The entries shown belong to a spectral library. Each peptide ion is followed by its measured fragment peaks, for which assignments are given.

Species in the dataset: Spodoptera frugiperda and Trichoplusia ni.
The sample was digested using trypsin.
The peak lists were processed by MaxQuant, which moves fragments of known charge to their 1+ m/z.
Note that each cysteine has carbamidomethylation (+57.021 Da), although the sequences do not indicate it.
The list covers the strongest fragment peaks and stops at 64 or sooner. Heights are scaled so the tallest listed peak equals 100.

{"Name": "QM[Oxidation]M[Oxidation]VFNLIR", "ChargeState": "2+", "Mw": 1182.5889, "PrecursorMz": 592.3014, "mz_values": [110.072,120.081,129.102,130.087,136.076,138.055,141.102,147.113,158.092,166.098,167.082,169.097,173.129,175.119,177.102,183.113,184.107,185.165,187.071,194.093,195.076,199.181,201.087,201.123,202.053,204.134,219.080,219.115,227.139,229.117,240.135,258.144,259.074,270.145,276.101,276.167,288.203,294.181,298.140,298.176,319.161,322.176,342.111,369.177,375.197,393.213,401.287,406.110,413.185,477.183,515.331,547.273,662.398,698.317,761.467,771.449,811.397,844.504,908.502,981.508,1037.590,1068.543,1101.587,1165.583], "intensity_values": [17,84,28,14,25,45,20,26,13,15,23,49,12,79,13,9,8,12,10,15,39,9,13,15,11,13,17,15,11,11,15,22,50,16,12,15,20,12,93,15,12,45,19,30,8,16,13,54,12,8,41,9,100,17,46,10,15,77,15,15,71,19,70,11], "annotation": ["","immonium F","","","","","","","y1-NH3","","","","","y1","","","","","","","","","","","","","","","","","","","b2-NH3","","b2","","y2","","","","","","","","","","y3","b3-NH3","","","y4","","y5","","y6","","","y7-CH4SO","y7","","","","",""]}
Reliability: 99%

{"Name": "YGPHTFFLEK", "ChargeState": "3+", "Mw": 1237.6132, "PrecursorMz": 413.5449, "mz_values": [110.071,115.087,119.049,120.081,127.087,129.102,130.086,136.076,143.118,147.044,147.113,148.075,155.081,156.076,157.133,158.092,166.061,169.096,169.133,173.128,175.119,183.055,183.149,185.129,185.164,187.144,193.096,199.108,199.180,201.123,215.138,221.127,233.164,235.119,239.114,240.135,243.133,244.165,248.146,249.124,256.650,258.144,274.129,276.155,285.134,288.203,375.235,389.239,512.295,513.296,520.278,536.307,611.272,633.364,663.341,669.310,683.379,683.401,712.437,784.424,806.473,824.482,903.473,921.481], "intensity_values": [42,3,14,44,6,29,20,100,3,9,26,5,5,7,5,3,4,3,4,3,17,3,3,4,5,9,4,2,7,4,4,3,4,8,4,3,4,7,3,3,6,13,7,7,4,6,14,6,6,23,5,4,4,7,3,3,4,3,8,6,4,8,9,7], "annotation": ["immonium H","","","immonium F","internal-GP-CO","y1-H2O","y1-NH3","immonium Y","","","y1","","internal-GP","","","","","","","","","","","","","","a2","","","","internal-LE-CO","internal-TF-CO","","internal-PH","internal-HT","","internal-LE","","","internal-TF","","y2-H2O","","y2","","","","y3","","","","y4","","","","","y5","","","y6","","","y7-H2O","y7"]}
Reliability: 99%

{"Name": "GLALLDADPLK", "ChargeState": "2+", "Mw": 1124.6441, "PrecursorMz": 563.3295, "mz_values": [110.072,113.071,120.081,129.102,130.086,136.076,143.118,147.113,148.042,157.134,169.133,171.113,173.092,175.119,183.149,185.129,185.165,187.144,197.129,199.181,201.087,201.123,207.111,211.144,213.160,215.139,218.150,226.155,227.176,229.118,229.154,234.123,239.175,242.150,251.149,260.197,284.197,286.140,290.153,310.213,315.202,318.149,327.239,339.239,355.234,357.250,399.150,409.231,415.183,417.215,472.274,512.235,522.315,536.284,543.314,625.320,658.343,771.426,811.503,884.509,944.510,955.545,1057.591,1156.659], "intensity_values": [13,13,11,15,11,6,80,28,3,24,4,76,4,12,15,13,12,3,14,9,7,4,3,14,11,4,3,8,3,4,3,3,4,65,5,10,4,4,13,7,10,4,7,4,8,100,4,24,6,3,8,3,7,3,23,3,38,45,9,16,5,18,10,3], "annotation": ["","","","y1-H2O","y1-NH3","","a2","y1","","internal-LA-CO","","b2","","","internal-PL-CO","internal-LA","","","","internal-LL-CO","","internal-LD-CO","","internal-PL","","","","","internal-LL","internal-LD","","","","b3","","y2","","","","","","","a4","y3-H2O","b4","y3","internal-DADP","","internal-LDAD","","y4","","","","y5","","y6","y7","","y8","","y9","",""]}
Reliability: 99%

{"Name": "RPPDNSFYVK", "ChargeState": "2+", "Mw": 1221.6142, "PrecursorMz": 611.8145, "mz_values": [110.072,112.051,112.087,115.087,120.081,129.102,130.086,133.061,136.076,141.102,143.118,147.113,155.082,157.108,159.113,169.097,175.087,175.119,187.108,198.087,201.123,215.139,216.100,226.120,226.155,228.170,235.144,240.135,244.165,246.181,258.145,263.139,272.171,325.156,325.184,337.151,399.213,409.245,466.242,482.271,499.300,541.357,580.283,649.304,650.292,667.316,744.400,769.364,786.390,797.360,814.385,831.431,932.427,941.478,942.467,949.453,959.489,960.469,977.447,1031.498,1048.521,1066.520,1076.517,1204.606], "intensity_values": [19,5,4,4,42,54,47,4,100,6,3,63,4,10,4,7,3,18,4,4,3,3,6,3,4,4,22,5,4,20,3,5,3,3,3,5,5,5,14,4,10,17,4,9,3,31,8,7,27,4,61,16,4,10,5,44,7,4,58,4,35,7,12,4], "annotation": ["","","immonium R-NH3","","immonium F","y1-H2O","y1-NH3","","immonium Y","","","y1","","","","","","","","","","","","","","y2-H2O","internal-YV-CO","","","y2","","internal-YV","","b6-H2O(2+)","","","","y3","b4","","","","b5","b6-H2O","b6-NH3","b6","","","a7","b7-NH3","b7","","","","","a8","","","b8","","a9","y9","b9",""]}
Reliability: 99%

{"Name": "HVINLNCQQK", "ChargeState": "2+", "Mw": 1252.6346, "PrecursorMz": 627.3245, "mz_values": [110.072,115.087,120.081,129.066,129.102,130.086,133.043,136.076,138.066,143.082,147.113,164.118,166.062,169.097,175.119,179.049,185.165,186.087,192.113,209.140,212.103,220.108,228.134,229.130,230.079,237.135,239.151,240.134,257.125,257.161,258.145,275.081,275.171,283.141,289.097,300.167,311.171,327.202,328.162,332.208,350.219,354.177,382.209,385.220,386.203,403.140,464.262,476.235,563.261,577.347,579.338,660.277,677.304,691.390,760.391,790.385,851.421,857.436,887.407,904.431,1000.490,1017.515,1116.582,1235.612], "intensity_values": [88,4,6,3,15,7,5,4,8,3,8,15,6,5,6,3,3,6,5,100,5,4,7,3,2,59,2,6,7,5,10,4,4,7,5,3,3,3,6,20,7,3,3,4,5,3,7,3,9,6,4,3,8,7,3,6,3,10,4,11,6,25,6,3], "annotation": ["immonium H","","","","y1-H2O","y1-NH3","immonium C(cam)","","","","y1","","","","","","","","","a2","","","internal-IN","internal-QQ-CO","","b2","","","internal-QQ","y2-H2O","y2-NH3","internal-NC","y2","","internal-CQ","","","internal-VIN","","b3-H2O","b3","","","y3-H2O","y3-NH3","internal-NCQ","b4","","y4","b5","","y5-NH3","y5","b6","","y6","b7","","y7-NH3","y7","y8-NH3","y8","y9",""]}
Reliability: 99%

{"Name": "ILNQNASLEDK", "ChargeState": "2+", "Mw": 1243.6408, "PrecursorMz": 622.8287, "mz_values": [110.072,115.087,120.081,129.066,129.102,130.087,132.077,133.043,136.076,147.113,175.119,183.113,185.129,186.123,199.181,200.140,201.124,218.150,223.108,226.083,226.119,227.176,228.135,243.109,244.166,249.123,251.103,258.145,262.140,279.097,287.171,337.188,341.219,346.140,357.153,372.225,373.174,391.182,428.190,497.204,504.269,591.298,614.316,632.324,645.342,651.360,662.337,680.313,752.408,776.379,794.444,881.478,886.427,887.410,895.426,904.440,914.424,983.439,1001.456,1018.479,1024.476,1084.529,1131.568,1184.505], "intensity_values": [39,10,27,6,100,27,12,10,64,44,21,6,8,9,82,6,9,9,17,12,28,29,9,20,13,7,44,13,30,7,7,13,6,6,7,54,14,11,7,13,15,28,9,8,8,6,22,6,8,33,8,14,9,22,11,11,8,12,13,41,6,29,12,8], "annotation": ["","","","","y1-H2O","y1-NH3","","","","y1","","","","","a2","","","","","","","b2","","","","","","","y2","","","","b3","","internal-NQN","","y3-H2O","y3","internal-NQNA","","y4","y5","parent-NH3(2+)","","","","y6","","","y7","","","y8-H2O","y8-NH3","","y8","","","y9-NH3","y9","","","y10",""]}
Reliability: 99%